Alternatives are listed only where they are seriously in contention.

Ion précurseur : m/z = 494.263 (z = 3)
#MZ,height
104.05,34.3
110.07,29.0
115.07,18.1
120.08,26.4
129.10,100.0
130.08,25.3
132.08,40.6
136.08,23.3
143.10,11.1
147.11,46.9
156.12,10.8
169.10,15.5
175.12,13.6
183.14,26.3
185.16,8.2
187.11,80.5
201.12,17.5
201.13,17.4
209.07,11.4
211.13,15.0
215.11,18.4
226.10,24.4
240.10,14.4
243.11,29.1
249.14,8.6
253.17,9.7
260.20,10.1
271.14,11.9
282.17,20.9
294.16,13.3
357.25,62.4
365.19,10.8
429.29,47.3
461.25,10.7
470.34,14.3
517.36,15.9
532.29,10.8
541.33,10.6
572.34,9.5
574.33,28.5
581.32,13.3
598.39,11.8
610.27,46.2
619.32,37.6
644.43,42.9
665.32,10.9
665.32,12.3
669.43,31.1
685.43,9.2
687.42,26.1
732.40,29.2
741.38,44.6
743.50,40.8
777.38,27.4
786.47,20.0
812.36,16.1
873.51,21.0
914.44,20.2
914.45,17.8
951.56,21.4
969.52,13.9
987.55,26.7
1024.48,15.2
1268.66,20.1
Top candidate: GVHAMGGMAAQIPIK
Assignment confidence: 99%
PTMs: none
Monoisotopic mass: 1479.7690 Da
Share of listed intensity explained: 22%
Residues the ladder does not order: G1-H3, M5-G7, M8-A9
Peak annotations: 147.11 y1 | 260.20 y2 | 357.25 y3 | 470.34 y4 | 598.39 y5 | 669.43 y6 | 294.16 b3 | 365.19 b4 | 610.27 b7 | 812.36 b9 | 271.14 internal AAQ | 104.05 Imm-M | 110.07 Imm-H

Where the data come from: For digestion, trypsin was used.